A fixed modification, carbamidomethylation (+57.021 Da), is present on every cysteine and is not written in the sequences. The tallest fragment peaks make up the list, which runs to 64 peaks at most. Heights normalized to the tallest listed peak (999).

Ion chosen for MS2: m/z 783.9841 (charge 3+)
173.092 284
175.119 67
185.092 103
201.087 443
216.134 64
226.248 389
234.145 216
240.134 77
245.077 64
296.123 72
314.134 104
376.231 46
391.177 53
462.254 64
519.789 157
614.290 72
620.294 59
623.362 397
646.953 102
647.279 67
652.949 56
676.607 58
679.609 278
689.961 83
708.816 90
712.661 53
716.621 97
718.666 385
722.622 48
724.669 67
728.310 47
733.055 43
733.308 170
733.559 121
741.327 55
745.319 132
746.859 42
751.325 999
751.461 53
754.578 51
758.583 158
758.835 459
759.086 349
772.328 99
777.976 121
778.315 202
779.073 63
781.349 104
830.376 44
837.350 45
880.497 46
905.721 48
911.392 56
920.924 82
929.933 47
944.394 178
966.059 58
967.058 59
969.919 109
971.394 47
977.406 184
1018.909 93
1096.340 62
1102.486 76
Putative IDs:
- SPEPHDS[Phospho]S[Phospho]EADSAEKPTHIR (moderate)
Annotation: y1 = 175.12; b2 = 185.09; b3-H2O = 296.12; b3 = 314.13; y6++ = 376.23; y9++ = 519.79; y5 = 623.36; y17+++ = 679.61; y18+++ = 722.62; parent-H3PO4+++ = 751.33; y6 = 751.46; parent-H2O+++ = 777.98; parent-NH3+++ = 778.32; y7 = 880.50; y17-H3PO4++ = 969.92; y17++ = 1018.91

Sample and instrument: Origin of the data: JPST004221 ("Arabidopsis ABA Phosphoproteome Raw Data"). Species of origin: Arabidopsis thaliana. The study tracks how the Arabidopsis phosphoproteome responds to abscisic acid over time in shoots and roots. Two-week-old wild-type Col-0 seedlings were treated with 50 µM ABA for 0, 15, 30 and 90 min, with three independent biological replicates per condition. Digestion enzyme: trypsin. How were the spectra acquired? On Q Exactive, using HCD.